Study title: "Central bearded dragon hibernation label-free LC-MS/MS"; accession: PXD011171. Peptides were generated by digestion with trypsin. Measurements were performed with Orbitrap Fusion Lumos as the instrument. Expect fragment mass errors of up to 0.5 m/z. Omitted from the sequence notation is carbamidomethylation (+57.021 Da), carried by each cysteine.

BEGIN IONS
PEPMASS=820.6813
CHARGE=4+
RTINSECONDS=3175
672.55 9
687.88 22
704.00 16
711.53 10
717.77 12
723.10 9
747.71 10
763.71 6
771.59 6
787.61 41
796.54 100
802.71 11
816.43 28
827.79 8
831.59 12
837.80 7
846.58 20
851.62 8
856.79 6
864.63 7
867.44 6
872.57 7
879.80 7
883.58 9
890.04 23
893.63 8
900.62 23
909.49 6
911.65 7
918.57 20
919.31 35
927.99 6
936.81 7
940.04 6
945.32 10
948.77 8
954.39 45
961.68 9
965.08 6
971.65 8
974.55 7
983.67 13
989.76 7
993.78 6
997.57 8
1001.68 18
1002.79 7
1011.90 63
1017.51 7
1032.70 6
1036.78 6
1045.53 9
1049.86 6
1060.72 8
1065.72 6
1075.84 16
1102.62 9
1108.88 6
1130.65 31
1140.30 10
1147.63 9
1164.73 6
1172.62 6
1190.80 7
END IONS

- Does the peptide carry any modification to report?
  No, nothing to report.

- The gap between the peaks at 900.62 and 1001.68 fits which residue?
  The gap equals 101.06 and corresponds to threonine (T), which has a residue mass of 101.05.

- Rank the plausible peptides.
  SRDSILDITEKDAGSTPSPQGSITIPRPQGR (99%)

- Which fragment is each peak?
  - 704.00: y13 2+
- 747.71: y14 2+
- 846.58: y16 2+
- 918.57: y18 2+
- 954.39: y19 2+
- 1011.90: y20 2+
- 1075.84: y21 2+
- 717.77: y21 3+
- 1140.30: y22 2+
- 1190.80: y23 2+
- 672.55: b6
- 787.61: b7
- 900.62: b8
- 1001.68: b9
- 1130.65: b10
- 723.10: b13 2+
- 883.58: b8-NH3
- 983.67: b9-H2O
- 890.04: y17 2+ or b26 3+
- 816.43: prec-H2O 4+
- 1002.79: b9 isotope

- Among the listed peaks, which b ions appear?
  b6, b7, b8, b9, b10 and b13.

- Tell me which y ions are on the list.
  y13, y14, y16, y18, y19, y20, y21, y22 and y23.

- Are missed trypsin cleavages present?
  2, located after R2 and K11.

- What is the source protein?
  DENN domain-containing protein 1A isoform X1 (DENND1A, A0A6J0TS66), residues 732 to 762.